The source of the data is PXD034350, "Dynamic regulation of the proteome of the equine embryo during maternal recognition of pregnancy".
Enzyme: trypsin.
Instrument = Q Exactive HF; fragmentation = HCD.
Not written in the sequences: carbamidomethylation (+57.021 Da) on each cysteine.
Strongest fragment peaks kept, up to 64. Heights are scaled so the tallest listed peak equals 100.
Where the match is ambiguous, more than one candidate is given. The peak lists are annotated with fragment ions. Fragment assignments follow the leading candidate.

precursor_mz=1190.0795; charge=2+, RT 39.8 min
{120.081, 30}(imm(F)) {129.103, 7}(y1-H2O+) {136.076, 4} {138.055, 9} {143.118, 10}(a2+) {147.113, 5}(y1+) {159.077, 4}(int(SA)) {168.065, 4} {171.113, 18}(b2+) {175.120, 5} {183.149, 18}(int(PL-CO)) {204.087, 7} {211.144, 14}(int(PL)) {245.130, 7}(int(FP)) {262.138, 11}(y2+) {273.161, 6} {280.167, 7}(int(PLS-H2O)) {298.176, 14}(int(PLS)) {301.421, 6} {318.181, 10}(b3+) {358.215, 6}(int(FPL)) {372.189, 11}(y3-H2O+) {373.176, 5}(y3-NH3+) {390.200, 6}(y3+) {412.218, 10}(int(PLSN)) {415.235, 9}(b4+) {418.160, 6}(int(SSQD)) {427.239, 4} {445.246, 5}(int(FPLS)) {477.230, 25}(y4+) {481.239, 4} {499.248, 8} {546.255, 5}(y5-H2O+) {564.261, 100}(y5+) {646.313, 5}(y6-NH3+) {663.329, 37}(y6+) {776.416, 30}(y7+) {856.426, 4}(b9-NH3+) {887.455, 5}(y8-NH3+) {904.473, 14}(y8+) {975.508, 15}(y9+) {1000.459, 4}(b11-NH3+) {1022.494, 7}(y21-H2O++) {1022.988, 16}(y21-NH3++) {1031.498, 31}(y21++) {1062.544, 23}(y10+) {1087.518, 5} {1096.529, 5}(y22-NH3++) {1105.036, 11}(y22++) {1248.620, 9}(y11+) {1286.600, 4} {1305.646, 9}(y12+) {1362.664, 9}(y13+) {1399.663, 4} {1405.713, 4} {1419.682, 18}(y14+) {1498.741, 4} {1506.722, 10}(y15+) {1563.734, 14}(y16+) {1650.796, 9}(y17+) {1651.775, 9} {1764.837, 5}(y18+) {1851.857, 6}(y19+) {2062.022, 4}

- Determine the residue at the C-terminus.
  It is lysine (K).

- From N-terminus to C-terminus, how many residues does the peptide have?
  Residue count: 24.

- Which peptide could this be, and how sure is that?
  AVFPLSNSGSGGGWSAQLVSSQDK, very strong, 99%